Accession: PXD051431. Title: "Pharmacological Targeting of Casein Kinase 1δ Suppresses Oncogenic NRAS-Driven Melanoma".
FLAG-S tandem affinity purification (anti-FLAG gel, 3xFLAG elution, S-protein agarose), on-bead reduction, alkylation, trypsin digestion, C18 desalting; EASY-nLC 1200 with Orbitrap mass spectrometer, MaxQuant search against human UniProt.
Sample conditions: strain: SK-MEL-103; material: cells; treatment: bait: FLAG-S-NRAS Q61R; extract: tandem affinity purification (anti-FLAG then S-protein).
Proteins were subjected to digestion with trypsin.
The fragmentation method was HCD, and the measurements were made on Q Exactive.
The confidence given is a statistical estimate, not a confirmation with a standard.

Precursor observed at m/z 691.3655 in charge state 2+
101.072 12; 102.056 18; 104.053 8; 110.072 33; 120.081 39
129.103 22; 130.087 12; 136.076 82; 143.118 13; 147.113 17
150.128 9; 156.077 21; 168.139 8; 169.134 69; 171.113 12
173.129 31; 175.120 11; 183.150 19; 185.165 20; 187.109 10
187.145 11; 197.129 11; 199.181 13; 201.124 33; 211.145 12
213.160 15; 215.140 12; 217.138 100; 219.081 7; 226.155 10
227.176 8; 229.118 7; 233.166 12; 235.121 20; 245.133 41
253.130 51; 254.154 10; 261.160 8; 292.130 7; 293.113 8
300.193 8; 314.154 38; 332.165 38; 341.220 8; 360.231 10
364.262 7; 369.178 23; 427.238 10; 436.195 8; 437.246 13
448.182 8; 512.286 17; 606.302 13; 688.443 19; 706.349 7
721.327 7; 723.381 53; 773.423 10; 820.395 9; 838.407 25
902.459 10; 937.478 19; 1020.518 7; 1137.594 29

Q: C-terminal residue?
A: The residue is valine (V).

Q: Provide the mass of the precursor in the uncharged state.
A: First m/z − 1.00728, then × 2: 1380.716 Da.

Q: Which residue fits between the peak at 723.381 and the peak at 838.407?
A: Taking the difference yields 115.026, in agreement with aspartate (D), residue mass 115.027.

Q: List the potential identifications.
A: IMSLVDPNHSGLV
How sure: 99%

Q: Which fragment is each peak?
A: 217.138 a2 | 723.381 y7 | 245.133 b2 | 332.165 b3 | 314.154 b3-H2O | 110.072 immonium H | 1137.594 y11 | 838.407 y8 | 937.478 y9 | 512.286 y5 | 213.160 y2-H2O | 606.302 internal PNHSGL | 427.238 b4-H2O | 820.395 y8-H2O | 300.193 internal SLV | 104.053 immonium M | 436.195 internal PNHS | 706.349 y7-NH3

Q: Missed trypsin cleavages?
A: No, none.